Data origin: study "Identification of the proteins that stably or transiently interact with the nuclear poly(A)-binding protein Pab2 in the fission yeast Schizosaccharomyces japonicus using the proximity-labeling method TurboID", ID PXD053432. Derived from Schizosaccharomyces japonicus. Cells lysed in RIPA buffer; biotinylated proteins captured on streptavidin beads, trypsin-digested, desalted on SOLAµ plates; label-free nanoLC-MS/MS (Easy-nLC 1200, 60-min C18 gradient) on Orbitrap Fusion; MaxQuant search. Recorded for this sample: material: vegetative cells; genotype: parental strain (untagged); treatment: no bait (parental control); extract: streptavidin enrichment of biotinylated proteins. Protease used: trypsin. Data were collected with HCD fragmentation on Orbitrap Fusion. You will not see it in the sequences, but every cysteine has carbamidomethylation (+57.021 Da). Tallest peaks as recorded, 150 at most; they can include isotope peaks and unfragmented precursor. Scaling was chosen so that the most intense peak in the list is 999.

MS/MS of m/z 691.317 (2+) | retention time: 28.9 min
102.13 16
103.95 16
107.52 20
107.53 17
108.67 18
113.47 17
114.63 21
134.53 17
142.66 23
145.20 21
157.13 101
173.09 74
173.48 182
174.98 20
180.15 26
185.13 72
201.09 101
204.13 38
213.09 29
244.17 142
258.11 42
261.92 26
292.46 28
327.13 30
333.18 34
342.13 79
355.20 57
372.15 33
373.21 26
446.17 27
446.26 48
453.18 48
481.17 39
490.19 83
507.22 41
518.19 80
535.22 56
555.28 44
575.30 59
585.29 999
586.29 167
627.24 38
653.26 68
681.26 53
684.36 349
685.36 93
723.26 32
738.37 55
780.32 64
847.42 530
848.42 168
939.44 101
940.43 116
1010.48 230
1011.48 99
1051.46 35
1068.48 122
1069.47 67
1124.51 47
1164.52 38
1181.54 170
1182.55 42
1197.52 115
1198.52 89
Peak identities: 244.17 (y2), 373.21 (y3), 585.29 (y5), 684.36 (y6), 847.42 (y7), 1010.48 (y8), 1124.51 (y9), 1181.54 (y10), 201.09 (b2), 258.11 (b3), 372.15 (b4), 535.22 (b5), 355.20 (y3-18), 1164.52 (y10-17), 518.19 (b5-17), 681.26 (b6-17), 780.32 (b7-17), 173.09 (a2), 507.22 (a5), 213.09 (int PD), 327.13 (int YY), 342.13 (int PDE), 586.29 (y5 13C), 685.36 (y6 13C), 848.42 (y7 13C), 1011.48 (y8 13C)
Potential peptides:
1. AEGNYYVPDEPK | very high
Molecular formula: C62H88N14O22; Theoretical neutral mass: 1380.6198 Da; Explained intensity: 66%; Backbone bonds with an ion: 8 of 11
Probable second peptide in the scan: ALEESNYELEGK (2+, m/z 691.33): 185.13 (b2), 204.13 (y2), 333.18 (y3), 446.26 (y4), 575.30 (y5), 738.37 (y6), 939.44 (y8), 1068.48 (y9), 1197.52 (y10)